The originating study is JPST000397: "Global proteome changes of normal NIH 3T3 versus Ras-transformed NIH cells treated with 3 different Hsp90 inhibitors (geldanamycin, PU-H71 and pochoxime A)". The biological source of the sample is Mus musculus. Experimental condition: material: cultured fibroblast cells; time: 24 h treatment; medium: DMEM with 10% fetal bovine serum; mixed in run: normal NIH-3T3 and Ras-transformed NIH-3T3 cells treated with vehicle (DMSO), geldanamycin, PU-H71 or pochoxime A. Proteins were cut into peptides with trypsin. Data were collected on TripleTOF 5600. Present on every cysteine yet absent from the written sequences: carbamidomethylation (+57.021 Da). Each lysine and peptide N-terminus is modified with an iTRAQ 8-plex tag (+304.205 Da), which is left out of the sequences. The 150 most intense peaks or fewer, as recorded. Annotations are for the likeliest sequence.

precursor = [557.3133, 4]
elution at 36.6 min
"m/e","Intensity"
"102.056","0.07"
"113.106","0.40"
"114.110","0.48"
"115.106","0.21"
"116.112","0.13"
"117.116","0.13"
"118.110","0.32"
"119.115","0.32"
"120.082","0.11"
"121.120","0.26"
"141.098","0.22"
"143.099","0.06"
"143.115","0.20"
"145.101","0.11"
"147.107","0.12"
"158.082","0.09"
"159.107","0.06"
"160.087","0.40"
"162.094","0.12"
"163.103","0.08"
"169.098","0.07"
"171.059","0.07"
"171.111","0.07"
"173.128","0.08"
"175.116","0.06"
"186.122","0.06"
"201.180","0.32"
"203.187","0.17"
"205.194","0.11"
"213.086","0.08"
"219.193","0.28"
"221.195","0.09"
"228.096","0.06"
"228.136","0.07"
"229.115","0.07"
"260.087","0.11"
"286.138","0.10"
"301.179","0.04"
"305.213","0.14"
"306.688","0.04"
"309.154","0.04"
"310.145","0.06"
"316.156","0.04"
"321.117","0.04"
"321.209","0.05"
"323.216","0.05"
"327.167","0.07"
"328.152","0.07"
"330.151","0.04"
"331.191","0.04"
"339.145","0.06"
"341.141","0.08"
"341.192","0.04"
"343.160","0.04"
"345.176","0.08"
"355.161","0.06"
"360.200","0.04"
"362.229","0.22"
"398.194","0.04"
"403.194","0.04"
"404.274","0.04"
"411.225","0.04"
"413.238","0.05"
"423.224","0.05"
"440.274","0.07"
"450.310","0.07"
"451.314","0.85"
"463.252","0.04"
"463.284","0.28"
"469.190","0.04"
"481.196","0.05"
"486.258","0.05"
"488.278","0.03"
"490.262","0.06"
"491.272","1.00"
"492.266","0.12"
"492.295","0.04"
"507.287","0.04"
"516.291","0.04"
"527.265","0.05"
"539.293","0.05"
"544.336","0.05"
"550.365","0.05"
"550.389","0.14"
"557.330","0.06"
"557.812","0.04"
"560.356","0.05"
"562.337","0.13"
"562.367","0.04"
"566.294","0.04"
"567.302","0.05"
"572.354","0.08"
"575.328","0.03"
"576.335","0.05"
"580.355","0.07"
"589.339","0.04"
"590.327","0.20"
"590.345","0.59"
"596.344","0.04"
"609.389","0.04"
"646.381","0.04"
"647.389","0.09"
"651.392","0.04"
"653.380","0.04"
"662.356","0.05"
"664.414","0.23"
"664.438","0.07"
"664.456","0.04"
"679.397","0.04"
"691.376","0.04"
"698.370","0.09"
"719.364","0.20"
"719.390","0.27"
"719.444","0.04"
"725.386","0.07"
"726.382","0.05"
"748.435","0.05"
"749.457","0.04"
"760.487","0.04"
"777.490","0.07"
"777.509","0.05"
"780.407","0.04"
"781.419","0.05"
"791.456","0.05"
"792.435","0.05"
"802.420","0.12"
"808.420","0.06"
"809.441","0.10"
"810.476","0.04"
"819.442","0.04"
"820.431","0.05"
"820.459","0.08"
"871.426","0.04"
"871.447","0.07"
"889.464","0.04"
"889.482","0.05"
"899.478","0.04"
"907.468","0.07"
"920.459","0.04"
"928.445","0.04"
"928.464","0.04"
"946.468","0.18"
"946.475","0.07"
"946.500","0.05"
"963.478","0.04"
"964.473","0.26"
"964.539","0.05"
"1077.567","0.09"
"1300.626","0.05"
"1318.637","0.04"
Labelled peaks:
m/z 451.314: y1 +K
m/z 550.389: y2 +V
m/z 664.438: y3 +N
m/z 777.509: y4 +L
m/z 362.229: b1 +G
m/z 491.272: b2 +E
m/z 590.345: b3 +V
m/z 719.390: b4 +E
m/z 820.431: b5 +T
m/z 907.468: b6 +S
m/z 964.473: b7 +G
m/z 1077.567: b8 +I
m/z 647.389: y3-NH3
m/z 760.487: y4-NH3
m/z 651.392: y10-H2O 2+
m/z 802.420: b5-H2O
m/z 889.464: b6-H2O
m/z 946.475: b7-H2O
m/z 1318.637: b11-H2O
m/z 463.284: a2
m/z 562.337: a3
m/z 792.435: a5
m/z 260.087: int(GDS)
m/z 286.138: int(IGD)
m/z 343.160: int(GIGD)
m/z 305.213: intact tag
m/z 113.106: reporter ion
m/z 114.110: reporter ion
m/z 115.106: reporter ion
m/z 116.112: reporter ion
m/z 117.116: reporter ion
m/z 118.110: reporter ion
m/z 119.115: reporter ion
m/z 121.120: reporter ion
Potential peptides:
1. GEVETSGIGDSILNVK	99%
Elemental formula: C82[13C]14H164N24[15N]2O33 | Precursor error: -5.5 ppm | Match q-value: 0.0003 | Species: Mus musculus